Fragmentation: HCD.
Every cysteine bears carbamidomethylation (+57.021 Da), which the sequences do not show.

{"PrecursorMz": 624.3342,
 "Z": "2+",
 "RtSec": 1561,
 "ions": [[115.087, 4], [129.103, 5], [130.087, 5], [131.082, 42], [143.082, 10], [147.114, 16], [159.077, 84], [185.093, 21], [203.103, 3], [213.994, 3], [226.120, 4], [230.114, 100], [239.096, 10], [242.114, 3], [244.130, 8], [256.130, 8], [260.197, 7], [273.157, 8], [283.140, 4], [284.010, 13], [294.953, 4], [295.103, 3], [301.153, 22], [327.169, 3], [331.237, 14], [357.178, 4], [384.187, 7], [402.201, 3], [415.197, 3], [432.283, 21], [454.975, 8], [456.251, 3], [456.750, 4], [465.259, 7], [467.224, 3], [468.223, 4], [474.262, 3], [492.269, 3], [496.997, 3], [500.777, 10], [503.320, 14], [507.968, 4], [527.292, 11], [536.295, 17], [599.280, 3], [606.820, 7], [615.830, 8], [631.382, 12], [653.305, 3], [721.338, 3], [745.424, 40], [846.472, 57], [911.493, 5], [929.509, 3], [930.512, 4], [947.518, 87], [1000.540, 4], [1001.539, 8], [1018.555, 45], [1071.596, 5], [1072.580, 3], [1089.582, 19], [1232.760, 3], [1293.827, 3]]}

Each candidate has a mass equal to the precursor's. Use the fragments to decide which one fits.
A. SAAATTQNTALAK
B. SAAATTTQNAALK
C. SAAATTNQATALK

Answer: C
Matched b and y ions per candidate: 13 for A, 13 for B and 16 for C.

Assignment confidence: 99%
Annotated peaks: b3 (230.114) | y9 (947.518) | b2 (159.077) | y8 (846.472) | y10 (1018.555) | a2 (131.082) | y7 (745.424) | b4 (301.153) | y4 (432.283) | internal TT-H2O (185.093) | y11 (1089.582) | y11-H2O^2+ (536.295) | y1 (147.114) | y5 (503.320) | y3 (331.237) | y6 (631.382) | internal AA (143.082) | y10-H2O^2+ (500.777) | a4 (273.157) | y10-NH3 (1001.539) | precursor-NH3^2+ (615.830) | internal AAT (244.130) | y9-H2O^2+ (465.259) | b5-H2O (384.187) | y2 (260.197) | y1-NH3 (130.087) | y11-H2O (1071.596) | y1-H2O (129.103) | b4-H2O (283.140) | y10-H2O (1000.540) | internal AAT-H2O (226.120) | internal AA-CO (115.087) | y9^2+ (474.262) | y11-NH3 (1072.580) | y9-H2O (929.509) | b7-H2O (599.280) | b5 (402.201) | internal TNQA (415.197) | internal TT (203.103)